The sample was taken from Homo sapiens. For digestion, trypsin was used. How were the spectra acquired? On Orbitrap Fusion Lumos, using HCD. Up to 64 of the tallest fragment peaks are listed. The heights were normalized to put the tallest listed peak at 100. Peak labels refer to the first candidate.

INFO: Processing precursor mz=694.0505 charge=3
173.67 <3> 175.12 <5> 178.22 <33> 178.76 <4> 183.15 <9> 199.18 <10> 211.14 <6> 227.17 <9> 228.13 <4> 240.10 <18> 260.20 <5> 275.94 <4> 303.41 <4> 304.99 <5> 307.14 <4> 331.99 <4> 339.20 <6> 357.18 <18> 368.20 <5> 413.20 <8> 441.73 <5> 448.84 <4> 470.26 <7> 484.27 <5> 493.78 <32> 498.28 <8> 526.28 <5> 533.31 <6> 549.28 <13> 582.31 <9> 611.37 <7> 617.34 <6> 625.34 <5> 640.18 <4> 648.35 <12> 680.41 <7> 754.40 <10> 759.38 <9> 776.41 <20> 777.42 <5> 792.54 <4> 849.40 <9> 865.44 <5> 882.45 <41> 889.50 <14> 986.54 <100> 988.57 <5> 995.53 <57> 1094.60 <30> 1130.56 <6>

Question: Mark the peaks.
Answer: 307.14 y2+, 549.28 y3+, 648.35 y4+, 776.41 y5+, 889.50 y6+, 986.54 y7+, 493.78 y7++, 357.18 b3+, 470.26 b4+, 617.34 b5+, 754.40 b6+, 882.45 b7+, 441.73 b7++, 995.53 b8+, 498.28 b8++, 1094.60 b9+, 759.38 y5-NH3+, 240.10 b2-H2O+, 183.15 int. PL-CO, 211.14 int. PL, 228.13 int. QV, 339.20 int. PLQ, 526.28 int. LFHQ, 680.41 int. PLQVK[+114.0429]

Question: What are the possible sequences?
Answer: [+42.0106]-SQVLFHQLVPLQVK[+114.0429]C[+57.0215]K (prob. 99%)

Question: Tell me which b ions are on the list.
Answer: b3, b4, b5, b6, b7, b8 and b9.

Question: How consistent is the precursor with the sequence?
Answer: The mass error is -0.1 ppm, as the calculated m/z is 694.0506.

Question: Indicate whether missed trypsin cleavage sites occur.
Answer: No missed sites.